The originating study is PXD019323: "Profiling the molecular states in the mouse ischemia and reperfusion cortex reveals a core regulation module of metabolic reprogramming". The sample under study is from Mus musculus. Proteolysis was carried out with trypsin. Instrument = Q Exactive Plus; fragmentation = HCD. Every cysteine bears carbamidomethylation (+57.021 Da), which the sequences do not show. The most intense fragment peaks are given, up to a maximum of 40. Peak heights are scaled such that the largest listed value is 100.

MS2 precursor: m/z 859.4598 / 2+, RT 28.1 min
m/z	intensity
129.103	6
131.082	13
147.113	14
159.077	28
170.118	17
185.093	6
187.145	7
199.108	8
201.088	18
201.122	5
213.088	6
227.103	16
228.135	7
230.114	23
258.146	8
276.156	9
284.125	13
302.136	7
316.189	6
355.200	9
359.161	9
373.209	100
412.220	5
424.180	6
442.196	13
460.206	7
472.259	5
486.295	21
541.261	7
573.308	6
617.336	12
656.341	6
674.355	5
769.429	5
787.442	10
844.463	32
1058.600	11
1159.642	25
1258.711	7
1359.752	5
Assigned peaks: 147.113 (y(1)), 276.156 (y(2)), 373.209 (y(3)), 486.295 (y(4)), 617.336 (y(5)), 787.442 (y(7)), 844.463 (y(8)), 1058.600 (y(9)), 1159.642 (y(10)), 1258.711 (y(11)), 1359.752 (y(12)), 159.077 (b(2)), 230.114 (b(3)), 359.161 (b(4)), 460.206 (b(5)), 129.103 (y(1)-H2O), 258.146 (y(2)-H2O), 355.200 (y(3)-H2O), 769.429 (y(7)-H2O), 442.196 (b(5)-H2O), 541.261 (b(6)-H2O), 131.082 (a(2)), 199.108 (int(PE-CO)), 201.088 (int(AE)), 201.122 (int(TV)), 227.103 (int(PE)), 228.135 (int(GGI)), 284.125 (int(AET-H2O)), 302.136 (int(AET)), 316.189 (int(TK(hib)))
Best hit: SAAETVTK(hib)GGIMLPEK [0.90]
Modified residues: hydroxyisobutyrylation on K8
Calculated mass: 1716.8968 Da
Error: +4.8 ppm
Share of listed intensity explained: 87%
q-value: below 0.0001
Precursor neutral mass: 1716.905 Da
Stretches of unproven order: S1-A2, G10-I11